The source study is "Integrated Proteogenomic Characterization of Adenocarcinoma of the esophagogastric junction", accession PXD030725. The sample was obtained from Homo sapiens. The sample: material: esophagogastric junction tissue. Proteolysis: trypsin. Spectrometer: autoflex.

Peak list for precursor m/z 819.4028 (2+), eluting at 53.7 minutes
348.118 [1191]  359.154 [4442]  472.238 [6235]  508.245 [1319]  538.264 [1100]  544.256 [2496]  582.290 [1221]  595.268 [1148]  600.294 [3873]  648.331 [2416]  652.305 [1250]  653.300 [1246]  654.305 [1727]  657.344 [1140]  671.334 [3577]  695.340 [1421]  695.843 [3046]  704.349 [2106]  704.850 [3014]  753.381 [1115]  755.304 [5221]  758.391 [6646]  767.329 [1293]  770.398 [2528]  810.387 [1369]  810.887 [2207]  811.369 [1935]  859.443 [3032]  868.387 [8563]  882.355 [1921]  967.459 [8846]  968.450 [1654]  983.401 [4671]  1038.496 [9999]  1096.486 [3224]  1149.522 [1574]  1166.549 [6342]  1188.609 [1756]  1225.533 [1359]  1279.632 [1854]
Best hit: TEQLQAVLC[+57.0215]STMEK
Confidence in the match: 99%
Also possible: none
Mods: carbamidomethylation on C9; Elemental formula: C67H116N18O25S2; Precursor error: +6.7 ppm; Intensity explained: 68%; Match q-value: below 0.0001; Measured neutral mass: 1636.791 Da
Marked peaks:
y9 1038.496
y8 967.459
y7 868.387
y10 1166.549
b4 472.238
y6 755.304
b3 359.154
b5 600.294
b6 671.334
y12-NH3^2 695.843
y12^2 M+1 704.850
b7 770.398
prec-NH3^2 810.887
y12^2 704.349
y11 1279.632
b6-NH3 654.305
y10-NH3 1149.522
y12-H2O^2 695.340
prec-H2O^2 810.387
y4 508.245
b5-H2O 582.290
y5 595.268
b7-NH3 753.381